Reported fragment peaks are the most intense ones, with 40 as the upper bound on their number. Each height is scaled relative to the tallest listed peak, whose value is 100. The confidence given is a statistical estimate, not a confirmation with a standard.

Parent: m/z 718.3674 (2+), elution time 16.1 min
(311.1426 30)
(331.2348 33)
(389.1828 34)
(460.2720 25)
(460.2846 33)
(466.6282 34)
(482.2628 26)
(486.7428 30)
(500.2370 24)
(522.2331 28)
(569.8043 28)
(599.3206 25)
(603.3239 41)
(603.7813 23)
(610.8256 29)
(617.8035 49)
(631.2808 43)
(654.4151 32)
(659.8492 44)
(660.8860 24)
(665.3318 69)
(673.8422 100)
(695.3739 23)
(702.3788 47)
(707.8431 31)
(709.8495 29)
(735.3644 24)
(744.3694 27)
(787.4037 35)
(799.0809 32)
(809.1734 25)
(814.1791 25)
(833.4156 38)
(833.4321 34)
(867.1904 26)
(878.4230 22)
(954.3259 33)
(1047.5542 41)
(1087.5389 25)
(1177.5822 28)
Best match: MKETIMNQEKLA
Confidence in the match: very high, 99%
Close rivals: nothing close
Modified residues: none | Elemental formula: C60H106N16O20S2 | Protein match: Transcription factor BTF3 (Btf3, Q64152) | Residues: 43-54 | Taxon: Mus musculus | Residues whose order the peaks leave open: M1-E3, T4-I5, N7-Q8, K10-L11
Labelled peaks: 331.2348 is y3+ | 460.2720 is y4+ | 702.3788 is y6+ | 833.4156 is y7+ | 1047.5542 is y9+ | 389.1828 is b3+ | 603.3239 is b5+ | 673.8422 is b11++ | 665.3318 is b11-NH3++ | 709.8495 is p-NH3++

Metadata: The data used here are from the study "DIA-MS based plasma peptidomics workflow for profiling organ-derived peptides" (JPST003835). Sampled organism(s): Mus musculus. The peptides were measured without protease digestion. Mass spectrometer used: timsTOF HT.